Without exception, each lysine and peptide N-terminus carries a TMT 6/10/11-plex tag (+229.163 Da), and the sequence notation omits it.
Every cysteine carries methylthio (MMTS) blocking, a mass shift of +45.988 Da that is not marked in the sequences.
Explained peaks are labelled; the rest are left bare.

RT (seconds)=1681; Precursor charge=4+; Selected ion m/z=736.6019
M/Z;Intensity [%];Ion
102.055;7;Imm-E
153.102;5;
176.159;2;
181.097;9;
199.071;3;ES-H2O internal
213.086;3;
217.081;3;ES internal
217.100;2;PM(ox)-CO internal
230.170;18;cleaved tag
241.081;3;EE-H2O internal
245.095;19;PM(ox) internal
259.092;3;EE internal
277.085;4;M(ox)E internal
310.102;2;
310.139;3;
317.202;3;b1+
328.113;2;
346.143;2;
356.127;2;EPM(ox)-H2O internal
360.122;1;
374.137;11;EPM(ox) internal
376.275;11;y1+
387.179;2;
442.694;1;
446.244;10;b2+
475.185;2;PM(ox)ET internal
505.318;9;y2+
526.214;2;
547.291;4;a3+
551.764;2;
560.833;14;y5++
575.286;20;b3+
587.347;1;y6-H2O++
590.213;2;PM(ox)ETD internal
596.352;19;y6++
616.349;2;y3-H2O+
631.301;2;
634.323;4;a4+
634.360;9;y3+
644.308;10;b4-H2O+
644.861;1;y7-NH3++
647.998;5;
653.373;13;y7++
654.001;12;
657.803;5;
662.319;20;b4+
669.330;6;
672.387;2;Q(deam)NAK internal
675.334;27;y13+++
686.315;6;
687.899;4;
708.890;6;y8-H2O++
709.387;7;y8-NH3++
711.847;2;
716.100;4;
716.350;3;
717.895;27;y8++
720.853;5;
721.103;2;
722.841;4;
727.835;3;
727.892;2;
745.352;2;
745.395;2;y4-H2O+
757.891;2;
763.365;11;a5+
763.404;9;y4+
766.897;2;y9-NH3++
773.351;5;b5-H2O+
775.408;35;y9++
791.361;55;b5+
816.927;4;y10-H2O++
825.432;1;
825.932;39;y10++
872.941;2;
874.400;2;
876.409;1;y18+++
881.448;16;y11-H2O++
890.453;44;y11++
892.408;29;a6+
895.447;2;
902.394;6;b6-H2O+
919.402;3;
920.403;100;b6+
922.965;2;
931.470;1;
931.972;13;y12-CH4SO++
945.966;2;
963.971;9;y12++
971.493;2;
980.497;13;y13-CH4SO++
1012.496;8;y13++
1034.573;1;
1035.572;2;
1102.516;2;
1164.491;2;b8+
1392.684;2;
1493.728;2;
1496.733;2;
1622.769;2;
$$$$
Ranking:
* SEESEEPM(ox)ETDQ(deam)NAKEEEK (prob. 85%)
* SEESEEPM(ox)ETDQN(deam)AKEEEK (prob. 10%)
Modifications: oxidation on M8 and deamidation on Q12
Monoisotopic mass: 2942.3795 Da
Mass error: -0.3 ppm
Matched intensity: 84%
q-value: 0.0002
Taxon: Mus musculus

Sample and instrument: Sample from Mus musculus. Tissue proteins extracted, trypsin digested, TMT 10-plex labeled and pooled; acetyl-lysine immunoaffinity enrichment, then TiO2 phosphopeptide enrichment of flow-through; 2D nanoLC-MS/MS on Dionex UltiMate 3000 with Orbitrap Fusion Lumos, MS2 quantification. The peptides come from proteins digested with trypsin. MS/MS acquired on Orbitrap Fusion Lumos.